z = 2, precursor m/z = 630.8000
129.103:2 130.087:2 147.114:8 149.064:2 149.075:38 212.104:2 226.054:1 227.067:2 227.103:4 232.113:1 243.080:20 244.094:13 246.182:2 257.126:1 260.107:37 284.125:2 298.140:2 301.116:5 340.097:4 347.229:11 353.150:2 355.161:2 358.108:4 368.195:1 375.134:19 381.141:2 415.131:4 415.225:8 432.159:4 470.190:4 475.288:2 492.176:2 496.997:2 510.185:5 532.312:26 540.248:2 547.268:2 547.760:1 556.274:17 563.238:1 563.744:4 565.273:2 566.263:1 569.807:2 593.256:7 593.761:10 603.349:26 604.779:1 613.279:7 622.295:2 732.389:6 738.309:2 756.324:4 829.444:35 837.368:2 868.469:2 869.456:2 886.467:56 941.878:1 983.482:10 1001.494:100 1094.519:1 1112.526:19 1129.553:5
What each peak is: y1-H2O 129.103 | y1-NH3 130.087 | y1 147.114 | internal PE 227.103 | a2 232.113 | b2-NH3 243.080 | internal QD 244.094 | y2 246.182 | internal AGQ 257.126 | b2 260.107 | internal GPE 284.125 | internal PEA 298.140 | internal QDG 301.116 | y3 347.229 | internal GPEA 355.161 | b3-NH3 358.108 | b3 375.134 | b4-NH3 415.131 | y8++ 415.225 | b4 432.159 | y4 475.288 | y5 532.312 | y11-H2O++ 556.274 | y6 603.349 | y7 732.389 | y8 829.444 | y9 886.467 | y10-H2O 983.482 | y10 1001.494 | y11-NH3 1112.526 | y11 1129.553
Candidate: MQDGPEAGQTVK
Estimated confidence: confident, 99%
Mods: none; Formula: C51H85N15O20S; Theoretical neutral mass: 1259.5816 Da; Backbone bonds with an ion: 11 of 11

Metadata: The sample is from Homo sapiens. The fragmentation method was HCD.